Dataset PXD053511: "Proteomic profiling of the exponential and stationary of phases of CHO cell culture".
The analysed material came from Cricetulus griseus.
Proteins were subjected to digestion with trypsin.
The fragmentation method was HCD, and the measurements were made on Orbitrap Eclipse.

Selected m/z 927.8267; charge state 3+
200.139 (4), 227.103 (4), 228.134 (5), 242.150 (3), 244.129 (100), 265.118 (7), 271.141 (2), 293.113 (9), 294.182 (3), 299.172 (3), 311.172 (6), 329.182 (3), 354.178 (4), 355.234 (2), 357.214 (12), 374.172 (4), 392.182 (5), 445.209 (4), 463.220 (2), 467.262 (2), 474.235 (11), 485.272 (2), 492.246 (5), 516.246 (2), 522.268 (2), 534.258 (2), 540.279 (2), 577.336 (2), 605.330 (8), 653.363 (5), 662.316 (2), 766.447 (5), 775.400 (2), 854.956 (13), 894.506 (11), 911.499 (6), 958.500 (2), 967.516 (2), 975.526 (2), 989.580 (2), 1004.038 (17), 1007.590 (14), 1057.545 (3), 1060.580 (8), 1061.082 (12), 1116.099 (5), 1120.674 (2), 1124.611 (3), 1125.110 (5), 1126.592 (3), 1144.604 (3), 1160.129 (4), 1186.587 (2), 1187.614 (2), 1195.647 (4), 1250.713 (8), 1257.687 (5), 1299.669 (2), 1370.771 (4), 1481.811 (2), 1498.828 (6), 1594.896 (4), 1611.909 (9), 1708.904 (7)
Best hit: EYVAAQLGQLPAQLLEHAVNENVFK
Confidence: very strong, 99%
Mods: none
Monoisotopic mass: 2780.4497 Da
Matched intensity: 36%
Fragment annotation: 242.150 [internal VAA], 265.118 [a2], 271.141 [internal AAQ], 293.113 [b2], 294.182 [y2], 299.172 [internal QLG], 355.234 [internal QLL], 374.172 [b3-H2O], 392.182 [b3], 445.209 [b4-H2O], 463.220 [b4], 516.246 [b5-H2O], 534.258 [b5], 662.316 [b6], 775.400 [b7], 854.956 [y15^2+], 911.499 [y16^2+], 958.500 [b18-NH3^2+], 975.526 [y17^2+], 1004.038 [y18^2+], 1057.545 [y9], 1060.580 [y19^2+], 1061.082 [y19^2+ isotope], 1116.099 [y20-NH3^2+], 1124.611 [y20^2+], 1125.110 [y20^2+ isotope], 1160.129 [y21^2+], 1186.587 [y10], 1195.647 [y22^2+], 1299.669 [y11], 1708.904 [y15]
Looks chimeric with: NITYLPAGQSVLLQLPQ, charge 2, m/z 928.02; its peaks: 228.134 [b2], 244.129 [y2], 329.182 [b3], 357.214 [y3], 485.272 [y4], 492.246 [b4], 605.330 [b5], 1144.604 [b11], 1250.713 [y12], 1257.687 [b12], 1370.771 [b13], 1498.828 [b14], 1611.909 [b15]